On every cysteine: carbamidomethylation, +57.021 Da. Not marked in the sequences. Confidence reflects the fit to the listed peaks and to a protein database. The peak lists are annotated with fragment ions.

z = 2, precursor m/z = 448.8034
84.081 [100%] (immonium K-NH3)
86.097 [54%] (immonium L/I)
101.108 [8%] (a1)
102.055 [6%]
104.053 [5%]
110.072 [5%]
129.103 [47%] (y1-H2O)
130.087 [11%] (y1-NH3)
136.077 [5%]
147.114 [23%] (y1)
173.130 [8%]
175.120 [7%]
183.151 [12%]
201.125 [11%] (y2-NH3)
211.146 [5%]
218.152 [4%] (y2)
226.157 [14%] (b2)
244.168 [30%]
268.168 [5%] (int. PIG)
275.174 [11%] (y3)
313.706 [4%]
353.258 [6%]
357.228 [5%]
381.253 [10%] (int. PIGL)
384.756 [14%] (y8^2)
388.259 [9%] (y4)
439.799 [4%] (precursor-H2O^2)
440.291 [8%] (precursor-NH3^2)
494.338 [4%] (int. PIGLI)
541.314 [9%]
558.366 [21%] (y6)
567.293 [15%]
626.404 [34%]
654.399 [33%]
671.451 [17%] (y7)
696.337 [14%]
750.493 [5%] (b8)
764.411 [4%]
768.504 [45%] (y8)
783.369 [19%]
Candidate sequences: {"KPIGLIGAK": 0.99}
Precursor error: +7.5 ppm; Matched intensity: 65%; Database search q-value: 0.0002; From protein: Ribosome-associated complex subunit SSZ1 (SSZ1, P38788); Location: 410-418; Order not fixed by the main ion series: G4-L5

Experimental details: Material from Saccharomyces cerevisiae was analysed. Sample conditions: method: nano C18 LC, Orbitrap Fusion DDA, label-free. Digested with trypsin. Precursors were fragmented using HCD.